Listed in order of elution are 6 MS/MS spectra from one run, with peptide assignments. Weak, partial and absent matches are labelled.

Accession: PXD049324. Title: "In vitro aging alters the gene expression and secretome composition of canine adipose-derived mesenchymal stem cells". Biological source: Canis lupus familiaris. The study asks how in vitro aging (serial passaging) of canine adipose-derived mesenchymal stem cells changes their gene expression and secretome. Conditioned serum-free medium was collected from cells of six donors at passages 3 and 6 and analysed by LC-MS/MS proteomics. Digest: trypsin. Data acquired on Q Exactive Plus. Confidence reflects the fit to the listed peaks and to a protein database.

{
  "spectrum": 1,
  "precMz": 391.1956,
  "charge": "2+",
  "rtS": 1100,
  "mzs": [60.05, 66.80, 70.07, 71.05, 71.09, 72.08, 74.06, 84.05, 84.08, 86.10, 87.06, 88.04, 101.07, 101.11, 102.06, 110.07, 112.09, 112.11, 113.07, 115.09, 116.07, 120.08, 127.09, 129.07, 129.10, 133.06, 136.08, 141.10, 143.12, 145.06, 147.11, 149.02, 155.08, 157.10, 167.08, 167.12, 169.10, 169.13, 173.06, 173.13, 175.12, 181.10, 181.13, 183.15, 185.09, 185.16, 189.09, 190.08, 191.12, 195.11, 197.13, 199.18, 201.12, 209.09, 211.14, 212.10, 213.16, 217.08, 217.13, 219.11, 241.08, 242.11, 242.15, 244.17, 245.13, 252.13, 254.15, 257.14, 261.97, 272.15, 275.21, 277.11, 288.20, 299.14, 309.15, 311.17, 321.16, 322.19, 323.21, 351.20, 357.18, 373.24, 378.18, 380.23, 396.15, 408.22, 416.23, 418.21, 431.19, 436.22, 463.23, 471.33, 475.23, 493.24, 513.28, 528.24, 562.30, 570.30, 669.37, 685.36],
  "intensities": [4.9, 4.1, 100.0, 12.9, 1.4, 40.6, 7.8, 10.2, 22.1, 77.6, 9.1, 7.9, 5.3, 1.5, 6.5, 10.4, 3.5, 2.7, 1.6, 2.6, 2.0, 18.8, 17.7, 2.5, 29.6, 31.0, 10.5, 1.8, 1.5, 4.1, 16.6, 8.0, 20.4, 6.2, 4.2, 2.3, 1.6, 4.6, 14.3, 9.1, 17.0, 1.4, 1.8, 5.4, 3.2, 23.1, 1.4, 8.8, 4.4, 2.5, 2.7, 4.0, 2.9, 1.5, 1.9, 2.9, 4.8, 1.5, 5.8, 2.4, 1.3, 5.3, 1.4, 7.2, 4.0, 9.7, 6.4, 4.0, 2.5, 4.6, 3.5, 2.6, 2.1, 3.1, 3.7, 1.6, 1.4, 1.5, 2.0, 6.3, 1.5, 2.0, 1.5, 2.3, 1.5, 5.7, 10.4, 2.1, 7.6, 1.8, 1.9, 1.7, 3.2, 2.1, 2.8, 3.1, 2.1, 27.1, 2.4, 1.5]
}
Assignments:
- 133.06: y1
- 190.08: y2
- 277.11: y3
- 431.19: y5
- 528.24: y6
- 157.10: b2
- 254.15: b3
- 351.20: b4
- 408.22: b5
- 173.06: y2-NH3
- 129.10: a2
- 323.21: a4
- 380.23: a5
- 242.11: internal-GPS
- 252.13: internal-GPP
- 299.14: internal-GPSG
- 309.15: internal-GPPG
- 436.22: internal-PPGPS
- 493.24: internal-PPGPSG
- 60.05: immonium S
- 70.07: immonium P
- 72.08: immonium V
- 87.06: immonium N
Rank 1: VGPPGPSGN - 0.80 or none of these - 0.20

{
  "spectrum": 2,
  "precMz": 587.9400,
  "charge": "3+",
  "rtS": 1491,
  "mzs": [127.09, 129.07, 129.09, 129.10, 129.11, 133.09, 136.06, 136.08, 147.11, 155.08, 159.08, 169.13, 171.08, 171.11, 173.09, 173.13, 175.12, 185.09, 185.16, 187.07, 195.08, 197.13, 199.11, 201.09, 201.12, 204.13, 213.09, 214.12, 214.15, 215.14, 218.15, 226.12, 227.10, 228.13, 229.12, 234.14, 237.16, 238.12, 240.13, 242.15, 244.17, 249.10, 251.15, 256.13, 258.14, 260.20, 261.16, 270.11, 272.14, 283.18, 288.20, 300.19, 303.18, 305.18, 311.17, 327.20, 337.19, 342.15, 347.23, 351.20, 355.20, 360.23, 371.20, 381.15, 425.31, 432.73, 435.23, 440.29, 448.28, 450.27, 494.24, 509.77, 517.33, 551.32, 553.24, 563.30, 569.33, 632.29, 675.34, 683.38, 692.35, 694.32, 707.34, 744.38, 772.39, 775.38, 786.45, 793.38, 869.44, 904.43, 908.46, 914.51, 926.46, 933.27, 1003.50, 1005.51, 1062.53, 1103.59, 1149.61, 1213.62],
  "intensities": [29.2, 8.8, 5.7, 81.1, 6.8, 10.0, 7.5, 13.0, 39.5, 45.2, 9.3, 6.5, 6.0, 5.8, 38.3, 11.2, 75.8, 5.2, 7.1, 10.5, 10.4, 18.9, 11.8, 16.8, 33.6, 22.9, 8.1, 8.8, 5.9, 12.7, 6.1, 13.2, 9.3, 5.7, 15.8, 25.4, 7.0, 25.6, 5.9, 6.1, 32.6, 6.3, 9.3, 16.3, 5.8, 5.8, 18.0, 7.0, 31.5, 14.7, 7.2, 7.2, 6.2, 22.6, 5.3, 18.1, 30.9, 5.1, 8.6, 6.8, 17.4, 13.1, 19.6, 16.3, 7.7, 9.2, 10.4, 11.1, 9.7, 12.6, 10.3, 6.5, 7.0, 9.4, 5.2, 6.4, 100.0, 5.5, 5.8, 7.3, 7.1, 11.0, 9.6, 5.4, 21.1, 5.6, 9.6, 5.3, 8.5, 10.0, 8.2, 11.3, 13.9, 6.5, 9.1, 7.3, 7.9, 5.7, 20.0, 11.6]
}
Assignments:
- 147.11: y1
- 234.14: y2
- 347.23: y3
- 448.28: y4
- 563.30: y5
- 692.35: y6
- 201.09: b2
- 694.32: b6
- 793.38: b7
- 129.10: y1-H2O
- 775.38: y7-CH4SO
- 1003.50: y9-CH4SO
- 173.09: a2
Rank 1: AEDQHLVEM[+15.9949]EDTLSK picked at isotope +1 - 0.90
Chemical formula: C72H117N19O30S
Calculated mass: 1759.7934 Da
Bonds covered: 9 of 14
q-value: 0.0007
Order not fixed by the main ion series: A1-E2, D3-L6, E8-M9

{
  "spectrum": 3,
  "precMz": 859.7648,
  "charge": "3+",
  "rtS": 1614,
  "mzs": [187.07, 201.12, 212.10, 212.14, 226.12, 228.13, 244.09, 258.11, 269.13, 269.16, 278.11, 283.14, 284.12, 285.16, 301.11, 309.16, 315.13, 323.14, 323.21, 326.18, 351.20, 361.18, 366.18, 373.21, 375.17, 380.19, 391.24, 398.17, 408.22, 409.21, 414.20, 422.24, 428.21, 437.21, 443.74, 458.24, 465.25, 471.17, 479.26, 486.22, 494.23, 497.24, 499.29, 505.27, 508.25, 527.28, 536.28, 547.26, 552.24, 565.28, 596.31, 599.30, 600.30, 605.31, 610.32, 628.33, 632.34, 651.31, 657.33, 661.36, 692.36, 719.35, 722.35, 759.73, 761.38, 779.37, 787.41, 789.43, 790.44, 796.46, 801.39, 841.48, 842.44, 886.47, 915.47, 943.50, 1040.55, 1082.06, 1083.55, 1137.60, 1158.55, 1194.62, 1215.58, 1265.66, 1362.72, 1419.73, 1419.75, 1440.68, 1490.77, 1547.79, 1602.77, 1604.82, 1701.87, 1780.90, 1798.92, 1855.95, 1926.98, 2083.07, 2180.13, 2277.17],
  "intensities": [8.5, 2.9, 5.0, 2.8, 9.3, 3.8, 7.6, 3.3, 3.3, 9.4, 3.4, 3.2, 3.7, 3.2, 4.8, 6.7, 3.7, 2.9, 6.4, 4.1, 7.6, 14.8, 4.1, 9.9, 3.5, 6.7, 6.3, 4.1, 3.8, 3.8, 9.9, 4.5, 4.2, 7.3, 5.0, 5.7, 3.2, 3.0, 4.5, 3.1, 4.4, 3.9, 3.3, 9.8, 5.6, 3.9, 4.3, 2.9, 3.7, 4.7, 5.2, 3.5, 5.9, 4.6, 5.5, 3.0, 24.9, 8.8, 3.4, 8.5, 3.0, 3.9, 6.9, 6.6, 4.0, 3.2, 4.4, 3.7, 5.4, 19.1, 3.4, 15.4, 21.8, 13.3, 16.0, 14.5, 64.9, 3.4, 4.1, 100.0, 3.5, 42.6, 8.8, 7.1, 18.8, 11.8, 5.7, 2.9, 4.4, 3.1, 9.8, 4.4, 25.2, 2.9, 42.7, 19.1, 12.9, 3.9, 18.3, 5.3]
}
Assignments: none made
Rank 1: no reliable match

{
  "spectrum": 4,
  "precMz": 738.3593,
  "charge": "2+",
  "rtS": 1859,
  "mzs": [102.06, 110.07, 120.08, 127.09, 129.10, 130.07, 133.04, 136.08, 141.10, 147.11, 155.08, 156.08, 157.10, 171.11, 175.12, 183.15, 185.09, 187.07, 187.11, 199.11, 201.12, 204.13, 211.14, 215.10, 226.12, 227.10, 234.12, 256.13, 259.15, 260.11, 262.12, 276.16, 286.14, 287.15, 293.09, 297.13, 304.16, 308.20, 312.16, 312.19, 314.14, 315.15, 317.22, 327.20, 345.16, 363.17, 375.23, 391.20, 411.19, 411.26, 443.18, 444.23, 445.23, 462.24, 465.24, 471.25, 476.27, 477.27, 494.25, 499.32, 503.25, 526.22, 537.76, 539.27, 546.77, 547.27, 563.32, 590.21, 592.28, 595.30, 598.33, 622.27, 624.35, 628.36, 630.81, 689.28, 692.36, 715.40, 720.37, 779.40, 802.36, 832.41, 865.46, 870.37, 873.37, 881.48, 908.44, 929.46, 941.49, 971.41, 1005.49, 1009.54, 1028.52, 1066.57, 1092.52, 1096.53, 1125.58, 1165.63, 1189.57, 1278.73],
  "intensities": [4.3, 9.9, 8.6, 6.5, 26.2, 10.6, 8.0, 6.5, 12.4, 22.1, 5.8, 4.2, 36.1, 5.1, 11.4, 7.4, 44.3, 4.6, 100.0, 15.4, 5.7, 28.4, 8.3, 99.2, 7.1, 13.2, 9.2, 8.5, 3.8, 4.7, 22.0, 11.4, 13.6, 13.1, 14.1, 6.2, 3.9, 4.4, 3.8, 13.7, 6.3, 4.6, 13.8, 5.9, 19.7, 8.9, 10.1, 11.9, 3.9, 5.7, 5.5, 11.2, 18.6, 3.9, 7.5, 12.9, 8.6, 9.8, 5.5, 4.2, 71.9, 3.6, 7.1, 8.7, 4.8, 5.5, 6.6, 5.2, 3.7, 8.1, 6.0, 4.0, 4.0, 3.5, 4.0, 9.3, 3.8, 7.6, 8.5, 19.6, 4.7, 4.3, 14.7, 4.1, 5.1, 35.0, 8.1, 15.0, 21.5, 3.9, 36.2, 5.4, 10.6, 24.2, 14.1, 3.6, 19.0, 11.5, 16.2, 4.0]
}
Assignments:
- 147.11: y1
- 204.13: y2
- 317.22: y3
- 563.32: y5
- 692.36: y6
- 779.40: y7
- 908.44: y8
- 1005.49: y9
- 503.25: y9²⁺
- 1092.52: y10
- 546.77: y10²⁺
- 1189.57: y11
- 595.30: y11²⁺
- 630.81: y12²⁺
- 215.10: b2
- 286.14: b3
- 129.10: y1-H2O
- 499.32: y5-CH4SO
- 628.36: y6-CH4SO
- 715.40: y7-CH4SO
- 941.49: y9-CH4SO
- 471.25: y9-CH4SO²⁺
- 537.76: y10-H2O²⁺
- 1125.58: y11-CH4SO
- 187.11: a2
- 256.13: internal-APS
- 314.14: internal-SPE
- 411.19: internal-PSPE
- 443.18: internal-PESE
- 590.21: internal-PESEM[+15.9949]
- 689.28: internal-PESEM[+15.9949]V
- 102.06: immonium E
- 547.27: y10²⁺ 13C
Rank 1: DVAPSPESEM[+15.9949]VLGK picked at isotope +1 - 0.99
Chemical formula: C62H103N15O24S
Calculated mass: 1473.7021 Da
Bonds covered: 11 of 13
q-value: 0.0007
Order not fixed by the main ion series: D1-V2, M10-V11

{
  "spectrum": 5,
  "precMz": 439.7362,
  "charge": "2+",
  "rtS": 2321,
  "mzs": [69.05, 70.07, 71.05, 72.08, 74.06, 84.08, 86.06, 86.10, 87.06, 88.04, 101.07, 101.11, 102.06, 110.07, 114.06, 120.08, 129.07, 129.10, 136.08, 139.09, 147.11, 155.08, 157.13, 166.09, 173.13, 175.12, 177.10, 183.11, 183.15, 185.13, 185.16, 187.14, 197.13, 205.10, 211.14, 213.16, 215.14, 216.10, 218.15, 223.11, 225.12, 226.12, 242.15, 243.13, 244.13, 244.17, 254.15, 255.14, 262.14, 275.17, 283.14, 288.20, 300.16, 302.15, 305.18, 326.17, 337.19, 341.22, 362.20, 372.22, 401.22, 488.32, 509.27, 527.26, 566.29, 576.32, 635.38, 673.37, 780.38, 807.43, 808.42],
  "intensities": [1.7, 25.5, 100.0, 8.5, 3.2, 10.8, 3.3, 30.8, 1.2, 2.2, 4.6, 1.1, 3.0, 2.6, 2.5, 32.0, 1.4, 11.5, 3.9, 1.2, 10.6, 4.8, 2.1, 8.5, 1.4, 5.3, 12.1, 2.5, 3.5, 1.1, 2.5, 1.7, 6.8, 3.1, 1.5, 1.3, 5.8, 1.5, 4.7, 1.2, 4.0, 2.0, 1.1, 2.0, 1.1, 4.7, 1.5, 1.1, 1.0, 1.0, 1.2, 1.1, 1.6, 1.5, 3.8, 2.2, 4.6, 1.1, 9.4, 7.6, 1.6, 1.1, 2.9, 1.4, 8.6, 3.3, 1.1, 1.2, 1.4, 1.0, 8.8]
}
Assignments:
- 147.11: y1
- 218.15: y2
- 275.17: y3
- 372.22: y4
- 576.32: y6
- 673.37: y7
- 337.19: y7²⁺
- 205.10: b2
- 302.15: b3
- 129.10: y1-H2O
- 177.10: a2
- 226.12: internal-PGA
- 527.26: internal-PGFPGA
- 70.07: immonium P
- 84.08: immonium K-NH3
- 101.11: immonium K
- 120.08: immonium F
Rank 1: GFPGFPGAK picked at isotope +1 - 0.60 or none of these - 0.40

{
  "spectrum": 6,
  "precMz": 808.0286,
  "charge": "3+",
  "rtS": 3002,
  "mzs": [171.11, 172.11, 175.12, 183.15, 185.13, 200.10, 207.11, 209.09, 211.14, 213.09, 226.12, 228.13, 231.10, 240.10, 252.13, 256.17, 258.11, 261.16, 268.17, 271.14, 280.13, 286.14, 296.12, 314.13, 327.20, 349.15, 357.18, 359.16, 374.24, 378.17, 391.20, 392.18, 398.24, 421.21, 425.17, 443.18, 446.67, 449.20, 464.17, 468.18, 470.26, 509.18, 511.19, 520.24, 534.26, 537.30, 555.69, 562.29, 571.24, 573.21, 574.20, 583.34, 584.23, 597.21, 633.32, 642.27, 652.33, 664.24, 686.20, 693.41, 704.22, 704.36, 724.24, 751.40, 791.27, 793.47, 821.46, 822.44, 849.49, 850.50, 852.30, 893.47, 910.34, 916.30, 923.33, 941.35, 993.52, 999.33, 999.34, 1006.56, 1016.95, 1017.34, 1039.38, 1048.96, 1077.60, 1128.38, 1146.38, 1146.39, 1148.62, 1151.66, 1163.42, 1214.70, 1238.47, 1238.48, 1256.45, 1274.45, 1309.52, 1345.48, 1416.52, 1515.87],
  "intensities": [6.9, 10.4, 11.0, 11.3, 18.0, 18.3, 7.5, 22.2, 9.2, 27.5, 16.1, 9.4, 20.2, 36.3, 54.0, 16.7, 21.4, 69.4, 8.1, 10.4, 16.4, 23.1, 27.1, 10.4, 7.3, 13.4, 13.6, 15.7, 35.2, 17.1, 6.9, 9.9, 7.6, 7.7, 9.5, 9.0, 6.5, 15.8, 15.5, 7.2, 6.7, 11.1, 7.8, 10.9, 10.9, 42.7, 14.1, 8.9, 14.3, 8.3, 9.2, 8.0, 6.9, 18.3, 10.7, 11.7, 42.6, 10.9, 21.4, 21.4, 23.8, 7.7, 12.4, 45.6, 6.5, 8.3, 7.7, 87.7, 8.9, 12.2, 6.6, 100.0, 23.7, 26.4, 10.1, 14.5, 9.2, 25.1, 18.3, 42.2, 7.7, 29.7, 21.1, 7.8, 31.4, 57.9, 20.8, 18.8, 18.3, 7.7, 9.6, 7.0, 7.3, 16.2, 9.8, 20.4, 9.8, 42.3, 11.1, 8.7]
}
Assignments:
- 261.16: y2
- 374.24: y3
- 537.30: y4
- 652.33: y5
- 751.40: y6
- 822.44: y7
- 893.47: y8
- 1006.56: y9
- 1077.60: y10
- 1148.62: y11
- 314.13: b3
- 704.22: b6
- 916.30: b8
- 1017.34: b9
- 1146.39: b10
- 1274.45: b11
- 1345.48: b12
- 1416.52: b13
- 296.12: b3-H2O
- 686.20: b6-H2O
- 999.33: b9-H2O
- 1128.38: b10-H2O
- 1256.45: b11-H2O
- 286.14: a3
- 171.11: internal-AV
- 172.11: internal-QA-CO
- 185.13: internal-AL
- 200.10: internal-QA
- 213.09: internal-DP
- 228.13: internal-IN
- 231.10: internal-TE
- 240.10: internal-EQ-H2O
- 256.17: internal-AAL
- 258.11: internal-EQ
- 271.14: internal-QAA
- 327.20: internal-AALA
- 357.18: internal-AAVD
- 359.16: internal-TEQ
- 378.17: internal-VDY
- 391.20: internal-YIN
- 392.18: internal-DYI
- 443.18: internal-PDTE
- 449.20: internal-AVDY
- 571.24: internal-PDTEQ
- 642.27: internal-PDTEQA
Rank 1: EP[+15.9949]AC[+57.0215]DDPDTEQAALAAVDYINK - 0.60 or none of these - 0.40